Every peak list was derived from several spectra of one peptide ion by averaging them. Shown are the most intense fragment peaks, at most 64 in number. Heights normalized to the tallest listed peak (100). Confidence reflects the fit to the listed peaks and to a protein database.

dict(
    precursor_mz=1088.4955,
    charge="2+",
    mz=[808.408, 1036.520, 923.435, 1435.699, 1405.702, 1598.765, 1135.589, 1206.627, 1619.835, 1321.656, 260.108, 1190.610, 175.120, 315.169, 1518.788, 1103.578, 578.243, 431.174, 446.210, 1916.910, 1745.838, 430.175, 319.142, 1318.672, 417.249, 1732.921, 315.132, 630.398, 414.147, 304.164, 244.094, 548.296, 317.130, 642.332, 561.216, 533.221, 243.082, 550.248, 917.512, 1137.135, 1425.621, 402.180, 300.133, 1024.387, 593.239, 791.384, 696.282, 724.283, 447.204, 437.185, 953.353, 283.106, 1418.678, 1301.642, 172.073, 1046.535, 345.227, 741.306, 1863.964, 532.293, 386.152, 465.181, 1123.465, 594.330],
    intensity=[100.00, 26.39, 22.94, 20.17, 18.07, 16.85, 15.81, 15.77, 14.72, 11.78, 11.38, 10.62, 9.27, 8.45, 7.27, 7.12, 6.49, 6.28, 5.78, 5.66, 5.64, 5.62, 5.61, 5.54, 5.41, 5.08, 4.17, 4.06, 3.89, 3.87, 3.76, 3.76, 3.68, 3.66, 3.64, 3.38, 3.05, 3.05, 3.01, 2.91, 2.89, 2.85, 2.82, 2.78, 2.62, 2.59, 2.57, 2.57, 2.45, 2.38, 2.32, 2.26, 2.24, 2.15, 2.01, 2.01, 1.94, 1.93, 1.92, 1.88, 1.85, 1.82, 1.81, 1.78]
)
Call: MQGNFYNDAVIDPYMLER
Assignment confidence: almost certain, 99%
Theoretical neutral mass: 2174.9765 Da
Explained intensity: 69%
Bond coverage: 14 of 17
Order taken from the database: M1-Q2, P13-M15
Labelled peaks:
- y1, 175.12
- y2, 304.16
- y3, 417.25
- y6, 808.41
- y7, 923.44
- y8, 1036.52
- y9, 1135.59
- y10, 1206.63
- y11, 1321.66
- y12, 1435.70
- y13, 1598.77
- y14, 1745.84
- y16, 1916.91
- b2, 260.11
- b3, 317.13
- b4, 431.17
- b5, 578.24
- b6, 741.31
- y6-NH3, 791.38
- y12-NH3, 1418.68
- b2-NH3, 243.08
- b4-NH3, 414.15
- b5-NH3, 561.22
- b6-NH3, 724.28
- b8-NH3, 953.35
- b9-NH3, 1024.39
- b10-NH3, 1123.47
- a5, 550.25
- int GN, 172.07
- int QGN, 300.13
- int GNF, 319.14
- int QGNF, 447.20

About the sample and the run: organism=Escherichia coli. Frag. method: HCD.